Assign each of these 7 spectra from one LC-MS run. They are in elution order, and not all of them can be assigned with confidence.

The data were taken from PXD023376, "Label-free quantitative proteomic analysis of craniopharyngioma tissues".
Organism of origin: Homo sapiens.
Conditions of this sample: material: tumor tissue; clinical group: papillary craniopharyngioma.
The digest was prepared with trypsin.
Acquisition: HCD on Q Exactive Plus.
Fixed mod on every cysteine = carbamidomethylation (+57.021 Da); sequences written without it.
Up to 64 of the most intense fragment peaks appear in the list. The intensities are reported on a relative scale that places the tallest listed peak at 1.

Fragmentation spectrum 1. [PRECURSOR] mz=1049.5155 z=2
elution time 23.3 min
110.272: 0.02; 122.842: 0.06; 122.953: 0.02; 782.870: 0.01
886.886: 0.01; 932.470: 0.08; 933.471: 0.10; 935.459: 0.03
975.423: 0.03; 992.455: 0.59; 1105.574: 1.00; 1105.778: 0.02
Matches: unassigned

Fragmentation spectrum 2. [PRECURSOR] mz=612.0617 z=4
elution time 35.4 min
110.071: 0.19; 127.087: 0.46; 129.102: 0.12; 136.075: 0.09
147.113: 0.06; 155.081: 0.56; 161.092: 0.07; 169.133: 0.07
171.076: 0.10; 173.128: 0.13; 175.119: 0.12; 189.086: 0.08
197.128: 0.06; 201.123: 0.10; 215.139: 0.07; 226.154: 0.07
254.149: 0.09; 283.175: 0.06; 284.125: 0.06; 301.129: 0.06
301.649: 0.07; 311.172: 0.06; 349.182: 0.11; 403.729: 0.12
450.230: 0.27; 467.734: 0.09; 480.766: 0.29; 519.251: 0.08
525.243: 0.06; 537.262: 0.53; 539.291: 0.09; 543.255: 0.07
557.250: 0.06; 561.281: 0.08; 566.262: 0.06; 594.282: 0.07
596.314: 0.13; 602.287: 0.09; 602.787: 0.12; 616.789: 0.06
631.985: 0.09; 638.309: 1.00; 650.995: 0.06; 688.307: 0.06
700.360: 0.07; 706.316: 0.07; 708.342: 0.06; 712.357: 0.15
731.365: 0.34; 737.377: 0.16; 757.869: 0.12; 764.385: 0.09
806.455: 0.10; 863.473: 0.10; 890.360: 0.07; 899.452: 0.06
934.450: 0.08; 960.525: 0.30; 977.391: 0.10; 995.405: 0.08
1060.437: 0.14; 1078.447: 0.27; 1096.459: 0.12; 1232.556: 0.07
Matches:
#1 GPVGPSGPPGKDGTSGHPGPIGPP[+15.9949]GPR	leaning, 65%
#2 something unlisted	doubtful, 35%
Ion assignments:
- 175.119: y1
- 539.291: y5
- 596.314: y6
- 806.455: y8
- 403.729: y8(2+)
- 863.473: y9
- 960.525: y10
- 480.766: y10(2+)
- 700.360: y15(2+)
- 757.869: y16(2+)
- 631.985: y20(3+)
- 650.995: y21(3+)
- 712.357: y23(3+)
- 731.365: y24(3+)
- 764.385: y25(3+)
- 155.081: b2
- 254.149: b3
- 311.172: b4
- 594.282: b14-NH3(2+)
- 127.087: a2
- 226.154: a3
- 283.175: a4
- 161.092: internal TS-CO
- 169.133: internal PV-CO
- 171.076: internal P[+15.9949]G
- 189.086: internal TS
- 197.128: internal PV
- 110.071: H immonium

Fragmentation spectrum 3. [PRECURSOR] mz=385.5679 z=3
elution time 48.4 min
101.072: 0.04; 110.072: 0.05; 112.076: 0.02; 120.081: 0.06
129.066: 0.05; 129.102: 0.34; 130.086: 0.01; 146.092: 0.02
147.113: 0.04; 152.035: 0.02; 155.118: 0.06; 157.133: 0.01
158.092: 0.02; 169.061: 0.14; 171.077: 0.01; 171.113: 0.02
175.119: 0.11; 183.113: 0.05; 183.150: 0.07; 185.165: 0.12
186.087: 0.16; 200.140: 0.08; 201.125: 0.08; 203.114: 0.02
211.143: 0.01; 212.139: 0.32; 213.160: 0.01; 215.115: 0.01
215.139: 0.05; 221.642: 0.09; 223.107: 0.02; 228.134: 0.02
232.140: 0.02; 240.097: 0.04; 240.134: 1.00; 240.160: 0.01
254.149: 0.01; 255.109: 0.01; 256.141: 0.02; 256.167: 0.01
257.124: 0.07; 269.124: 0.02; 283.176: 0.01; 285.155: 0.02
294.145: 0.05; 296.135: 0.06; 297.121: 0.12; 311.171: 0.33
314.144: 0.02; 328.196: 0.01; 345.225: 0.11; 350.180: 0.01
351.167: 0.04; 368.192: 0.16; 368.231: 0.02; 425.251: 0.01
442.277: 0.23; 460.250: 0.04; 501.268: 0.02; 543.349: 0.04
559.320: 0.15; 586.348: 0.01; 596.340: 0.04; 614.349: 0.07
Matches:
#1 KAVDSLVPIGR	confident, 99%
Mods: none
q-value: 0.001
Source protein: ATP synthase F(1) complex subunit alpha, mitochondrial (ATP5F1A, P25705)
Termini: one end was not made by the enzyme
Ion assignments:
- 175.119: y1
- 232.140: y2
- 345.225: y3
- 442.277: y4
- 221.642: y4(2+)
- 200.140: b2
- 501.268: b5
- 614.349: b6
- 158.092: y1-NH3
- 215.115: y2-NH3
- 328.196: y3-NH3
- 425.251: y4-NH3
- 183.113: b2-NH3
- 596.340: b6-H2O

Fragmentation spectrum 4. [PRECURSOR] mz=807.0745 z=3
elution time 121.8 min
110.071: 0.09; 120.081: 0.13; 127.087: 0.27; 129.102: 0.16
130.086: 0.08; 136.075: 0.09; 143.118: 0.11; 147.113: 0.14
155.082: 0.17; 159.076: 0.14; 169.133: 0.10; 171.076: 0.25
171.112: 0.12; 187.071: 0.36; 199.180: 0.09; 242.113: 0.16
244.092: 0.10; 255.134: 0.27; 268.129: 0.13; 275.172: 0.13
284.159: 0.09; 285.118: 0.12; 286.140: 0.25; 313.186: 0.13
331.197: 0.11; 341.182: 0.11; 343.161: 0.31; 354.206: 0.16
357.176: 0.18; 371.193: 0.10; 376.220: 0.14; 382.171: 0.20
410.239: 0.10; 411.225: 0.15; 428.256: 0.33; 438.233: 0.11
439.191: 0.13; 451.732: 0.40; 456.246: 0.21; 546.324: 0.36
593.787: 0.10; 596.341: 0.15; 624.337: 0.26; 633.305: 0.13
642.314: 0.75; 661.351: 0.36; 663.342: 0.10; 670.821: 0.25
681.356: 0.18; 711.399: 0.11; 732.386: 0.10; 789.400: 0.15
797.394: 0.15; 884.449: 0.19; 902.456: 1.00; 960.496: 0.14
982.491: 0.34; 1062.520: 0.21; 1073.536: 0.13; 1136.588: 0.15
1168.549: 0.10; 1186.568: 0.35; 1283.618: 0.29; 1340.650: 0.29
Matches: not identified

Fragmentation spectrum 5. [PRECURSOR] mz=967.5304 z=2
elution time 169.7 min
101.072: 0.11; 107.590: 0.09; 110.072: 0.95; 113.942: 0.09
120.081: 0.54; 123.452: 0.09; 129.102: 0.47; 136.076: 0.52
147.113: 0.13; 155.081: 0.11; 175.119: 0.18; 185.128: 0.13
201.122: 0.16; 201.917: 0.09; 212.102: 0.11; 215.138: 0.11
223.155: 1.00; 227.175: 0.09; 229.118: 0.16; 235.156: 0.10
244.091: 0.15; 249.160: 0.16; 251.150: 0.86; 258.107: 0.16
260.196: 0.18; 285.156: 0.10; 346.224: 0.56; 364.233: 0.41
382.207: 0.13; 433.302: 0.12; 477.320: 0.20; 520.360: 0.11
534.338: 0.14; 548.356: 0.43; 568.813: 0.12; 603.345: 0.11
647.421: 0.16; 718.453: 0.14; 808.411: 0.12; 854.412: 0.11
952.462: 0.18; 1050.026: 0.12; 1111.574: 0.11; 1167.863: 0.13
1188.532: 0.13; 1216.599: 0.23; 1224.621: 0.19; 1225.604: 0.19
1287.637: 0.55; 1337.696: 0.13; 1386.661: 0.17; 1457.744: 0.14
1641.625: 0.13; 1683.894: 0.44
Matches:
#1 HILLAVANDEELN[+0.9840]QLLK	tentative, 45%
#2 HILLAVAN[+0.9840]DEELNQLLK	doubtful, 35%
#3 HILLAVANDEELNQ[+0.9840]LLK	doubtful, 10%
The site of the modification is ambiguous.
Ion assignments (top candidate):
- 147.113: y1
- 260.196: y2
- 1216.599: y10
- 1287.637: y11
- 1457.744: y13
- 1683.894: y15
- 251.150: b2
- 364.233: b3
- 477.320: b4
- 548.356: b5
- 647.421: b6
- 718.453: b7
- 129.102: y1-H2O
- 346.224: b3-H2O
- 223.155: a2
- 520.360: a5
- 185.128: internal LA
- 201.122: internal LN[+0.9840]-CO
- 227.175: internal IL
- 229.118: internal LN[+0.9840]
- 244.091: internal N[+0.9840]Q
- 285.156: internal VAN
- 101.072: Q immonium
- 110.072: H immonium

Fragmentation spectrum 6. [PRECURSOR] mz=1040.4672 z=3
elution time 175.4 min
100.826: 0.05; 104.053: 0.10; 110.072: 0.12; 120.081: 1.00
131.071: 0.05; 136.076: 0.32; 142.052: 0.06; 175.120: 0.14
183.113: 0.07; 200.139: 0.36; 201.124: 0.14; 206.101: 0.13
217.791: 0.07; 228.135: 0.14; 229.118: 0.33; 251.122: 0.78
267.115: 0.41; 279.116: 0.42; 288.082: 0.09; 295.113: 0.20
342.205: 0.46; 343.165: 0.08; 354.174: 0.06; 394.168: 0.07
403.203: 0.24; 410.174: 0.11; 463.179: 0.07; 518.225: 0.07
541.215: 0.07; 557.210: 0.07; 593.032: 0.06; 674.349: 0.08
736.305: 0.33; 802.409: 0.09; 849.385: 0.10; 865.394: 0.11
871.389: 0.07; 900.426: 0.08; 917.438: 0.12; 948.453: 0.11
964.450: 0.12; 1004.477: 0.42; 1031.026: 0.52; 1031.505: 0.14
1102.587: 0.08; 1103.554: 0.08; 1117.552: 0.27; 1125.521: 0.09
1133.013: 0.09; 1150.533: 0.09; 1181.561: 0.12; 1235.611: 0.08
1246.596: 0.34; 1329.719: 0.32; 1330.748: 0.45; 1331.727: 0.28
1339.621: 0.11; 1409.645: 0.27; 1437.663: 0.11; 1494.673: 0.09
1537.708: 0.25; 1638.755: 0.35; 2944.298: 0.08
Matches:
#1 M[+15.9949]FFDAELSQMQTHVSDTSVVLSMDNNR via the M+1 peak	tentative, 40%
#2 M[+15.9949]FFDAELSQMQ[+0.9840]THVSDTSVVLSMDNNR	doubtful, 20%
#3 M[+15.9949]FFDAELSQ[+0.9840]MQTHVSDTSVVLSMDNNR	doubtful, 20%
#4 something unlisted	doubtful, 20%
Ion assignments (top candidate):
- 175.120: y1
- 403.203: y3
- 518.225: y4
- 736.305: y6
- 849.385: y7
- 948.453: y8
- 1235.611: y11
- 1437.663: y13
- 1181.561: y21(2+)
- 295.113: b2
- 557.210: b4
- 2944.298: b26
- 1117.552: y10-NH3
- 267.115: a2
- 410.174: internal FFD
- 463.179: internal FDAE
- 104.053: M immonium
- 110.072: H immonium
- 120.081: F immonium

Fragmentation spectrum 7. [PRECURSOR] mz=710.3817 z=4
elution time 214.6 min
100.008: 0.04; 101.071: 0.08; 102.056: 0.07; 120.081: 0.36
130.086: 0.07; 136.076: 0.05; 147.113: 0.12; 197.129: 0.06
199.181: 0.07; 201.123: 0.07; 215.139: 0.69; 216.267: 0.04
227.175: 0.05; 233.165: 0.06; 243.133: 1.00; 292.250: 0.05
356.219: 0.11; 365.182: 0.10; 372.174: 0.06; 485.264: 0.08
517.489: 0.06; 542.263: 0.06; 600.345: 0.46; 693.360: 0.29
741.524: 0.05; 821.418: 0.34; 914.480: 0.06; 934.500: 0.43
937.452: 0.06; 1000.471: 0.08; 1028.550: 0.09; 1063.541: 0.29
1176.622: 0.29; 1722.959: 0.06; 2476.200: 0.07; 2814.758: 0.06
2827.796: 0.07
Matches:
#1 SEVTDLRRAFQNLEIELQSQLAM[+15.9949]K via the M+3 peak	leaning, 80%
#2 SEVTDLRRAFQN[+0.9840]LEIELQSQLAM[+15.9949]K via the M+2 peak	doubtful, 5%
Either deamidation, or the instrument picked a heavier isotope.
Source protein: Keratin, type I cytoskeletal 12 (KRT12, Q99456)
Ion assignments (top candidate):
- 147.113: y1
- 365.182: y3
- 693.360: y6
- 821.418: y7
- 934.500: y8
- 1063.541: y9
- 1176.622: y10
- 1028.550: b9
- 130.086: y1-NH3
- 356.219: internal LEI
- 372.174: internal EIE
- 101.071: Q immonium
- 102.056: E immonium
- 120.081: F immonium